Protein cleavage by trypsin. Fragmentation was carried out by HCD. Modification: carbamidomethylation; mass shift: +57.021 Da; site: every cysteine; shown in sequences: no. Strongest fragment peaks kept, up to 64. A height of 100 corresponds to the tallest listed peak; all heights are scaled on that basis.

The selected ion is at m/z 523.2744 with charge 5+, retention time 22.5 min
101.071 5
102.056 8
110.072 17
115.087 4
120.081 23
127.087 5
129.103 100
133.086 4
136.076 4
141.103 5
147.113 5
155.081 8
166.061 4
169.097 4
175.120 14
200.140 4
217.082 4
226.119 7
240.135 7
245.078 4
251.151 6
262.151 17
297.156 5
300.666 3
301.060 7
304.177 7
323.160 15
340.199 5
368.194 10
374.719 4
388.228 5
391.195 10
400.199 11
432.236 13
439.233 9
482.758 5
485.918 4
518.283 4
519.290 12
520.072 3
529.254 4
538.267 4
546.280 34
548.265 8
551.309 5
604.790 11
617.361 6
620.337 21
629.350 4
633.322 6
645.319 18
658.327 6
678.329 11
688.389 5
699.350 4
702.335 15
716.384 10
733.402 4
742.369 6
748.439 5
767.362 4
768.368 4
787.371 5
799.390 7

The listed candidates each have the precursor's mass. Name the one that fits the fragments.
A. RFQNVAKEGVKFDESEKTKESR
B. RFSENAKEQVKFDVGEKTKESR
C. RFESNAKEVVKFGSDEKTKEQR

Best fit: A
b and y ions matched: 16 for A, 9 for B and 2 for C.

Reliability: high
Identified fragments: y1 at 175.120, y2 at 262.151, y3 at 391.195, y4 at 519.290, y5 at 620.337, y6 at 748.439, y6(2+) at 374.719, y8(2+) at 482.758, y10(2+) at 604.790, y11(2+) at 678.329, y12(2+) at 742.369, b2 at 304.177, b3 at 432.236, b4 at 546.280, b6 at 716.384, b11(2+) at 629.350, y9-H2O(2+) at 538.267, b4-NH3 at 529.254, b6-NH3 at 699.350, a4 at 518.283, a6 at 688.389, immonium Q at 101.071, immonium E at 102.056, immonium F at 120.081